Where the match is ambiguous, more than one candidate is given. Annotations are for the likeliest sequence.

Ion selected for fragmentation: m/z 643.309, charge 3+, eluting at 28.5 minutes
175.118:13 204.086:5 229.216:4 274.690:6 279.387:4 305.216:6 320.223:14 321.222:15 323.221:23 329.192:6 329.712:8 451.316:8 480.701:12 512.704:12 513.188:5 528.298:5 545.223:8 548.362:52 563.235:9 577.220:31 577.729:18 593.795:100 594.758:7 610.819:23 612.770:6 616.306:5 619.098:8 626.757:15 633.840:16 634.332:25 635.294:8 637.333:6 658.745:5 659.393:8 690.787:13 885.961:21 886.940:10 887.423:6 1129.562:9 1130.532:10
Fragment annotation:
451.316: y1
548.362: y2
274.690: y2++
512.704: b5++
577.220: b6++
626.757: b7++
690.787: b8++
659.393: y3-NH3
305.216: cleaved tag
Leading candidate: [TMTpro]-M[Oxidation]HC[Carbamidomethyl]C[Carbamidomethyl]DEVQPK[TMTpro] (confidence 99%)
Modifications: a TMTpro tag on the N-terminus, oxidation on M1, carbamidomethylation on C3, carbamidomethylation on C4 and a TMTpro tag on K10 | Calculated mass: 1926.9247 Da | Cleavages seen: 5 of 9 | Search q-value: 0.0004 | Precursor neutral mass: 1926.905 Da | Order not fixed by the main ion series: M1-D5

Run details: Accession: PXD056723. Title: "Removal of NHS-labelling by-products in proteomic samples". Species listed for the study: Homo sapiens and Bos taurus. The sample: strain: Expi293; material: cell line tryptic peptides; treatment: Tris quench. Protease for the digest: trypsin. The fragmentation method was HCD, and the measurements were made on Orbitrap Ascend.